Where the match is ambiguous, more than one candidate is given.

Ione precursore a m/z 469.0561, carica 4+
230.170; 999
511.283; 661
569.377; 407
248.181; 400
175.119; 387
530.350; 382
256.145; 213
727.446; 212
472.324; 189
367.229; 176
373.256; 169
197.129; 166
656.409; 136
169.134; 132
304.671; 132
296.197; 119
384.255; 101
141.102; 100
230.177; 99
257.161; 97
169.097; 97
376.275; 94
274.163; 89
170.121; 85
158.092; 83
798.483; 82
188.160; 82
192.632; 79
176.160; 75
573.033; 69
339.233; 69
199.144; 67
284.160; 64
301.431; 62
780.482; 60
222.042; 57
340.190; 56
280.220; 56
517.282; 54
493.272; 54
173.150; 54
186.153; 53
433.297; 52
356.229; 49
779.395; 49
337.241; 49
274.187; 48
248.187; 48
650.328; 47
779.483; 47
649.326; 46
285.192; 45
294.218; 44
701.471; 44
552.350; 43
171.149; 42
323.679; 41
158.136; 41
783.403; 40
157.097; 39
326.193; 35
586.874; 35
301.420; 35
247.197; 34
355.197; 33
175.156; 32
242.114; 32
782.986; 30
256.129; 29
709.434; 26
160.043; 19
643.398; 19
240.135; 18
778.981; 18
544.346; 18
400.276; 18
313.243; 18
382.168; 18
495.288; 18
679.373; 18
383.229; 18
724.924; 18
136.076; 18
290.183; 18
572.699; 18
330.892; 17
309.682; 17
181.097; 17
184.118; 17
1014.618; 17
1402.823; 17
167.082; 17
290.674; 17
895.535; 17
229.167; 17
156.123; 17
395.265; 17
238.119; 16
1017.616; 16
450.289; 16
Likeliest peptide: (+229.16)-K(+229.16)NPTSK(+229.16)PGK(+229.16) 90%
Modified residues: a TMT 6/10/11-plex tag on the N-terminus, a TMT 6/10/11-plex tag on K1, a TMT 6/10/11-plex tag on K6 and a TMT 6/10/11-plex tag on K9; Formula: C73[13C]16H153N17[15N]4O21; Calculated mass: 1872.1968 Da; Mass error: -0.8 ppm; Share of listed intensity explained: 20%; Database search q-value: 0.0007; Measured neutral mass: 1872.195 Da
Fragment assignments: {"y1": 376.28, "y2": 433.30, "y3": 530.35, "y7++": 586.87, "b1++": 294.22, "b2": 701.47, "b4++": 450.29, "intact tag": 230.17}

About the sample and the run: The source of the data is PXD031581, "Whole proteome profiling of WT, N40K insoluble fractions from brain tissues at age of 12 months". The sample was prepared from Mus musculus. Experimental condition: run type: fraction series; material: hippocampus; time: 12 months of age; extract: RIPA-insoluble fraction (8 M urea, 2% SDS); tmt mix: wild type and N40K transgenic; fraction: 34. The peptides result from digestion with trypsin. The spectra come from Q Exactive HF, and fragmentation was by HCD.